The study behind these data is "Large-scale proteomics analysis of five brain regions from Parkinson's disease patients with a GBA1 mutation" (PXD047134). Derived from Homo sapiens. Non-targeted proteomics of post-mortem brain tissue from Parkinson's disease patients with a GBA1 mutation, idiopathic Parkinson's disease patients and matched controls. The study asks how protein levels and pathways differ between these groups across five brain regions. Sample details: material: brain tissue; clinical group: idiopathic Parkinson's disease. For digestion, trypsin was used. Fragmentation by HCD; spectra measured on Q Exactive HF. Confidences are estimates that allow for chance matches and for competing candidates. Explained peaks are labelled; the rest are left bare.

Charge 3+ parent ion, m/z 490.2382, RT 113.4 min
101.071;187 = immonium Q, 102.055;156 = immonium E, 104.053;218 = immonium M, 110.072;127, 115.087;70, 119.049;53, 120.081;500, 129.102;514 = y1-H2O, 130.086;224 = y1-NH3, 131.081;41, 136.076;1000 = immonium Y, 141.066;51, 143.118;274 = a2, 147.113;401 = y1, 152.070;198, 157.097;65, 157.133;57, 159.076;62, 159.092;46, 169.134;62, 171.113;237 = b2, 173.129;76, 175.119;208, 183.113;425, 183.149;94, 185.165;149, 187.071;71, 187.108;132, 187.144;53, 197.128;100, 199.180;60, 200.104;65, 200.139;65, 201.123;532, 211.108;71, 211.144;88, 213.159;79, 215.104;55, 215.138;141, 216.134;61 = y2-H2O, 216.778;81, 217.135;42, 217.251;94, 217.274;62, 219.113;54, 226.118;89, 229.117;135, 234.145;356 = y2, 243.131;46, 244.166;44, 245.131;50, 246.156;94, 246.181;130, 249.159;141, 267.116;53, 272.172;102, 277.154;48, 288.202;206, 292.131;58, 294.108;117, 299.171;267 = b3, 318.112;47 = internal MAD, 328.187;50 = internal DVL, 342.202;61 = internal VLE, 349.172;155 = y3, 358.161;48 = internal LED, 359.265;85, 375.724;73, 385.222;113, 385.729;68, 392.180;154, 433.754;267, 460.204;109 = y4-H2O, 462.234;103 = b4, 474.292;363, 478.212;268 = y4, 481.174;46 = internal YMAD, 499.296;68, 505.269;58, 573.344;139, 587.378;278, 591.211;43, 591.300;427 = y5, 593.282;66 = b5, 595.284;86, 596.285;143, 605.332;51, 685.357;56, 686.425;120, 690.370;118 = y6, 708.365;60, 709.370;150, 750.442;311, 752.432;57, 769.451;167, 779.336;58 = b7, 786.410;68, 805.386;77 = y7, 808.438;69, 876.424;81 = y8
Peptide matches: {"VAQYMADVLEDSK": 0.99}
Modified residues: none
Error: +0.8 ppm
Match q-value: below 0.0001
Neutral mass: 1467.693 Da
Order not fixed by the main ion series: V1-A2
Probably co-isolated: EVYLDLVK (2+), giving b2 229.117, y2 246.181, y3 359.265, b3 392.180, y4 474.292, b4 505.269, y5 587.378, y6 750.442